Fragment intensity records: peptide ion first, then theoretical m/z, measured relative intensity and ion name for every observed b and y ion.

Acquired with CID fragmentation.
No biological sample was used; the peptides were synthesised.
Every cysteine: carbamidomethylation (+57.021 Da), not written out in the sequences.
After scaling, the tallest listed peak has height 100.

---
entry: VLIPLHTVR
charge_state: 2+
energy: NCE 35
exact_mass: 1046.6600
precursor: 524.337
m_z: [722.431, 361.719, 418.261, 213.160, 835.515, 326.244, 512.294, 375.235, 256.651, 274.187, 474.803, 625.378, 673.440]
h: [100, 42, 42, 28, 12, 9, 6, 3, 2, 2, 2, 2, 1]
ann: ["y6", "y6++", "y7++", "b2", "y7", "b3", "y4", "y3", "y4++", "y2", "y8++", "y5", "b6"]

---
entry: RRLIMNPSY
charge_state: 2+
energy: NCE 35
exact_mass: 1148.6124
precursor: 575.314
m_z: [392.734, 484.777, 366.166, 441.261, 784.461, 269.113, 670.418, 480.209, 182.081, 313.210, 335.713, 539.378, 993.519, 611.249, 724.333]
h: [100, 67, 56, 30, 30, 19, 15, 11, 7, 7, 7, 7, 7, 4, 4]
ann: ["b6++", "b8++", "y3", "b7++", "b6", "y2", "b5", "y4", "y1", "b2", "b5++", "b4", "y8", "y5", "y6"]

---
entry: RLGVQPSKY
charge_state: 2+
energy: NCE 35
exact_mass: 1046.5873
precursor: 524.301
m_z: [554.341, 738.426, 494.261, 426.282, 866.521, 310.176, 433.764, 721.388, 182.081, 277.674, 369.716, 397.208, 651.394, 311.663, 327.214]
h: [100, 54, 27, 15, 11, 10, 5, 4, 3, 2, 2, 2, 2, 1, 1]
ann: ["b5", "b7", "y4", "b4", "b8", "y2", "b8++", "y6", "y1", "b5++", "b7++", "y3", "b6", "y5++", "b3"]